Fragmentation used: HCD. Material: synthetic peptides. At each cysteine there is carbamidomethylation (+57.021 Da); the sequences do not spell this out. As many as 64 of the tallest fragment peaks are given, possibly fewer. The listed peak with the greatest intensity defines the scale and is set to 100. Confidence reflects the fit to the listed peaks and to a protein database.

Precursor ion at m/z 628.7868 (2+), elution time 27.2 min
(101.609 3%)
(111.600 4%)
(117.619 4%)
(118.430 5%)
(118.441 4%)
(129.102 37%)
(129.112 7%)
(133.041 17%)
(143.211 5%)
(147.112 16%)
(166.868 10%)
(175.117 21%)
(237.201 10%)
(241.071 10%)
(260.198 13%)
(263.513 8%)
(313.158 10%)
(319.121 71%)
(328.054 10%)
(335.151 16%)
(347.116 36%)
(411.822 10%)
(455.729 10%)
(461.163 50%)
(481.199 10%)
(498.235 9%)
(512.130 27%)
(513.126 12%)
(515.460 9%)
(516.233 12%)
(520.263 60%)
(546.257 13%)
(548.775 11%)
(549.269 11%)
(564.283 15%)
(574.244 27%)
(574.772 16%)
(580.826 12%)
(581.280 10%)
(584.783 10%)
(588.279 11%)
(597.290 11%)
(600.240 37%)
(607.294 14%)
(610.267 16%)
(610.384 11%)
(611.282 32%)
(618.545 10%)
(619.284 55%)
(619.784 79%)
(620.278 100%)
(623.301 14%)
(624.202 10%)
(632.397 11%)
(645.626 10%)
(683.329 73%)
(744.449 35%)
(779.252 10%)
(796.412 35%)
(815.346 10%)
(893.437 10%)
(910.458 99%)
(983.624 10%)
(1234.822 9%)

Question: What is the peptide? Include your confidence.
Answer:
  CWNLYGKCR, probability 0.99

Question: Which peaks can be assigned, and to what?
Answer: parent-NH3++ (620.28), y7+ (910.46), parent-H2O++ (619.78), y5+ (683.33), a2+ (319.12), y4+ (520.26), b3+ (461.16), b2+ (347.12), y6+ (796.41), b4+ (574.24), y1+ (175.12), a1+ (133.04), y2+ (335.15), y8++ (548.78), y7-NH3+ (893.44), y7++ (455.73), imm(R) (129.11)

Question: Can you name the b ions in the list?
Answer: b2, b3 and b4.

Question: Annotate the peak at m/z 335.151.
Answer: That's y2+ at m/z 335.151, in other words the last 2 residues (CR), charge 1+.

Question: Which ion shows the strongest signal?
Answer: Ion: parent-NH3++. m/z: 620.278. Corresponds to the whole peptide after loss of ammonia.